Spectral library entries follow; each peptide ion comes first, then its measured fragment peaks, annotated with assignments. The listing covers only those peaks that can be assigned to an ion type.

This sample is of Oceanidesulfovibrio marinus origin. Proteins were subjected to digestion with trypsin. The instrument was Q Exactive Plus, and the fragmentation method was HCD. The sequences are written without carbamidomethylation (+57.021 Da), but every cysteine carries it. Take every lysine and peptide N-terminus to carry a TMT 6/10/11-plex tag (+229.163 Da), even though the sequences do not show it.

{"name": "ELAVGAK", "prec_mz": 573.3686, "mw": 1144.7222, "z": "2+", "ions": [[230.1700, 100.0, "intact tag"], [331.2174, 18.7, "a1+"], [359.2122, 48.1, "b1+"], [376.2752, 56.9, "y1+"], [472.2964, 22.5, "b2+"], [504.3343, 33.2, "y3+"], [543.3341, 26.0, "b3+"], [603.4015, 16.4, "y4+"], [642.4023, 21.5, "b4+"], [674.4409, 22.1, "y5+"], [787.5247, 17.7, "y6+"]]}
P(correct): 99%

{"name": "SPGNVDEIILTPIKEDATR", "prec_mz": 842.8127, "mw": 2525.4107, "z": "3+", "ions": [[175.1188, 29.7, "y1+"], [230.1699, 49.0, "intact tag"], [245.0765, 22.4, "int(DE)"], [289.2069, 15.8, "a1+"], [317.2015, 95.1, "b1+"], [347.2029, 100.0, "y3+"], [462.2296, 15.8, "y4+"], [579.8369, 50.2, "y8++"], [585.3184, 21.6, "b4+"], [630.3603, 28.1, "y9++"], [684.3863, 22.6, "b5+"], [686.9022, 19.3, "y10++"], [743.4449, 18.0, "y11++"], [743.9456, 18.6, "y11++ isotope"], [799.4136, 39.3, "b6+"], [799.9872, 14.7, "y12++"], [836.8085, 35.3, "precursor-H2O+++"], [864.5070, 27.1, "y13++"], [928.4561, 81.7, "b7+"], [1041.5398, 52.9, "b8+"], [1090.6135, 36.9, "b16++"], [1105.6147, 39.8, "y18++"], [1141.6411, 10.2, "y8-NH3+"], [1154.6250, 23.9, "b9+"], [1158.6669, 84.4, "y8+"], [1176.6476, 9.4, "b18++"], [1259.7148, 38.1, "y9+"], [1267.7076, 11.6, "b10+"], [1372.7987, 26.9, "y10+"], [1485.8866, 13.3, "y11+"]]}
P(correct): 99%